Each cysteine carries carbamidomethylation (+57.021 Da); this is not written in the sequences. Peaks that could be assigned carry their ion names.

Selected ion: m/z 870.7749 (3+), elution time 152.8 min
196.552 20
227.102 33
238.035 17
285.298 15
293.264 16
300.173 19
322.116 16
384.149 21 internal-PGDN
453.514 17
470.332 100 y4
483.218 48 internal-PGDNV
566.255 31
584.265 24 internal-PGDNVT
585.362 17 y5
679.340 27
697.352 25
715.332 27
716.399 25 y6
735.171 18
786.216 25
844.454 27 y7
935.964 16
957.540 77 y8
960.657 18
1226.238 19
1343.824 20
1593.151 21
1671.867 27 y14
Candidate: [+42.0106]-AEPGDNVTIPEFNNLLQMDPLLK
Confidence in the match: 90%
Chemical formula: C116H184N28O38S
Calculated monoisotopic mass: 2609.3047 Da
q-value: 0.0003
Source protein: 1,4-alpha-glucan branching enzyme (GBE1, A0A671V463)
Taxon: Sparus aurata
Measured neutral mass: 2609.303 Da

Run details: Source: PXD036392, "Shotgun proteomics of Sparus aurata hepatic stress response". Sample source (organism): Sparus aurata. Peptides were produced with trypsin as the protease. The measurements were made on Q Exactive.